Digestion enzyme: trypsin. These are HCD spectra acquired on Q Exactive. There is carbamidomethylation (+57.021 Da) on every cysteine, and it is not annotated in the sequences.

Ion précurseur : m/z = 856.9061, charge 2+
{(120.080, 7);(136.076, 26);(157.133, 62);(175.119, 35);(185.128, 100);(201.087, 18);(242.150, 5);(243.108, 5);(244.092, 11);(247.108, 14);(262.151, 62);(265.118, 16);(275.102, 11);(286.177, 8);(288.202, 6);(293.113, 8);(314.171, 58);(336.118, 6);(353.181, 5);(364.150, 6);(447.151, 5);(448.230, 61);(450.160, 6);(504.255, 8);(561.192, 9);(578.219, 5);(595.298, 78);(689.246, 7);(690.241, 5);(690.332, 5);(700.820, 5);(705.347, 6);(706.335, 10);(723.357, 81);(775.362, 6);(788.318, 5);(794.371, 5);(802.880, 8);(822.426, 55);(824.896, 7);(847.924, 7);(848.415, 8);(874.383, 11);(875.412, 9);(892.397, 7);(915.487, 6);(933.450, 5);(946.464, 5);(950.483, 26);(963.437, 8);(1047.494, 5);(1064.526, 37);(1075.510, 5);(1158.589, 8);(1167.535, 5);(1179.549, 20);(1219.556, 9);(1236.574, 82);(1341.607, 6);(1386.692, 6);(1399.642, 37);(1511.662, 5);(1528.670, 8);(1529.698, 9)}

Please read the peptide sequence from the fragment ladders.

The precursor appears at m/z 856.9061 with charge 2+; its neutral mass is 1711.798 Da.

Beginning at water plus a proton (19.018), read the y ions from the C-terminus:
y1 175.119: +156.101 = R
y2 262.151: +87.032 = S
y3 448.230: +186.079 = W
y4 595.298: +147.068 = F
y5 723.357: +128.059 = Q
y6 822.426: +99.069 = V
y7 950.483: +128.057 = Q
y8 1064.526: +114.043 = N
y9 1179.549: +115.023 = D
y10 1236.574: +57.025 = G
y11 1399.642: +163.068 = Y
y12 1528.670: +129.028 = E
Final y -> MH+: 184.13 = a gap (could be A + L/I, in either order)

Start at 1.007 (a proton) and follow the b series from the N-terminus:
b2 185.128: +184.121 = a gap (could be A + L/I, in either order)
b3 314.171: +129.043 = E

So far the sequence reads <184.121>EYGDNQVQFWSR, with masses in place of the unread parts.

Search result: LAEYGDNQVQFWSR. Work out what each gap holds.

The gap of 184.121 is LA, calculated 184.121.
Whole peptide: calculated 1711.795 Da, measured 1711.798.

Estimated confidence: 99%
Ion assignments:
| m/z | ion |
|---|---|
| 175.119 | y1 |
| 262.151 | y2 |
| 448.230 | y3 |
| 595.298 | y4 |
| 723.357 | y5 |
| 822.426 | y6 |
| 950.483 | y7 |
| 1064.526 | y8 |
| 1179.549 | y9 |
| 1236.574 | y10 |
| 1399.642 | y11 |
| 1528.670 | y12 |
| 185.128 | b2 |
| 314.171 | b3 |
| 705.347 | y5-H2O |
| 706.335 | y5-NH3 |
| 933.450 | y7-NH3 |
| 1047.494 | y8-NH3 |
| 1219.556 | y10-NH3 |
| 1511.662 | y12-NH3 |
| 157.133 | a2 |
| 286.177 | a3 |
| 201.087 | int. AE |
| 243.108 | int. NQ |
| 265.118 | int. EY-CO |
| 275.102 | int. EY-H2O |
| 293.113 | int. EY |
| 336.118 | int. YGD |
| 364.150 | int. AEY |
| 450.160 | int. YGDN |
| 120.080 | immonium F |
| 136.076 | immonium Y |